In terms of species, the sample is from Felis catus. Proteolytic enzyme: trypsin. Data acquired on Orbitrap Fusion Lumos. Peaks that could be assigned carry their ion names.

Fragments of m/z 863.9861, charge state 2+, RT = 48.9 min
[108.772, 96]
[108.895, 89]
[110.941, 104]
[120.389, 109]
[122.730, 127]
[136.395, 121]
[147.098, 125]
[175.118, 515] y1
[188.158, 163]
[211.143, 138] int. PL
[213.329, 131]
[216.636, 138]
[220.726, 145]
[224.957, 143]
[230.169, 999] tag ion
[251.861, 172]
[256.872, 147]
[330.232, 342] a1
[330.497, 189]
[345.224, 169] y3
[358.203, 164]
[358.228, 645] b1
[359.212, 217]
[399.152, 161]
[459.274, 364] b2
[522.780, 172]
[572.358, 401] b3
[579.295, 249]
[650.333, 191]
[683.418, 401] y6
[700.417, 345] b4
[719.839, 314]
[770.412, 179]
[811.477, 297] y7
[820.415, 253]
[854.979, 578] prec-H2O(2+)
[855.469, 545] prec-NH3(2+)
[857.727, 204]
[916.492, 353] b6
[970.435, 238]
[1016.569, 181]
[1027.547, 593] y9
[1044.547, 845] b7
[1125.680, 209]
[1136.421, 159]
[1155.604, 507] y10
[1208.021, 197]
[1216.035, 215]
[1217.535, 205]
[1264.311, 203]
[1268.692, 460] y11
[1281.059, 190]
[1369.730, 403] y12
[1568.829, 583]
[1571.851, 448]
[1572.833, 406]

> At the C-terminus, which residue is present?
Arginine, i.e. R.

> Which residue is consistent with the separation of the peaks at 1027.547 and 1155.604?
The gap amounts to 128.057; the matching residue is glutamine (Q) at residue mass 128.059.

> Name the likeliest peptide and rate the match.
(tmt)-QTLQSEQPLQVAR (prob. 99%)

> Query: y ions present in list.
y1, y3, y6, y7, y9, y10, y11 and y12.